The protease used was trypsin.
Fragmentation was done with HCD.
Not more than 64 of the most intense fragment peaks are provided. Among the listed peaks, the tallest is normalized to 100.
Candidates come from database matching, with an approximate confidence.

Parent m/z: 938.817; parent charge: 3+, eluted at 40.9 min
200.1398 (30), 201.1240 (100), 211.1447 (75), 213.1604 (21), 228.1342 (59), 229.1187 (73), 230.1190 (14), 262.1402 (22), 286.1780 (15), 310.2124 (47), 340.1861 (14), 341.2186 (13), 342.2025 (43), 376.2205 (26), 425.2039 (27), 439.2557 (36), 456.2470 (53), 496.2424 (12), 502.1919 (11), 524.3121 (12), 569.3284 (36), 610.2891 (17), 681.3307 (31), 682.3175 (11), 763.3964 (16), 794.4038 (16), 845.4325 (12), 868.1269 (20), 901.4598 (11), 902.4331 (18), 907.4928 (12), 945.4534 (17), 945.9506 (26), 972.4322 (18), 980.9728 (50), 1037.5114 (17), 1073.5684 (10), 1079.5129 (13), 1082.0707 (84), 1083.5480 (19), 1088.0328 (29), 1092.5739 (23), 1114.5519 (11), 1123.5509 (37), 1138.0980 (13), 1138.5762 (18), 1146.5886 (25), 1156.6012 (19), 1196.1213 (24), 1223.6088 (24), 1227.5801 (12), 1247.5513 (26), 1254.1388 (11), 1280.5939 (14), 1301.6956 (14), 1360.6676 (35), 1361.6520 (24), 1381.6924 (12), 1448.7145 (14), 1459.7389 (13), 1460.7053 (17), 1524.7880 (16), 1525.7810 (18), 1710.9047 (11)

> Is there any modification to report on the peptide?
Nope.

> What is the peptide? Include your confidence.
1. DILNIATIASNNDVHMGQIIANAYDK (confidence 90%)

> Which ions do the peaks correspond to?
y2 262.1402
y3 425.2039
y4 496.2424
y5 610.2891
y6 681.3307
y7 794.4038
y8 907.4928
y10 1092.5739
y11 1223.6088
y12 1360.6676
y13 1459.7389
y17 2+ 945.4534
y18 2+ 980.9728
y19 2+ 1037.5114
y20 2+ 1088.0328
y21 2+ 1123.5509
b2 229.1187
b3 342.2025
b4 456.2470
b5 569.3284
y20-NH3 2+ 1079.5129
y21-H2O 2+ 1114.5519
b18-NH3 2+ 945.9506
a2 201.1240
internal-LN-CO 200.1398
internal-LN 228.1342
internal-IAT 286.1780
internal-ILN 341.2186

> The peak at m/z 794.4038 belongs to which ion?
The ion y7 gives the peak at m/z 794.4038; it corresponds to the last 7 residues (IANAYDK), charge 1+.

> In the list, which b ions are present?
b2, b3, b4 and b5.

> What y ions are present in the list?
y2, y3, y4, y5, y6, y7, y8, y10, y11, y12, y13, y17, y18, y19, y20 and y21.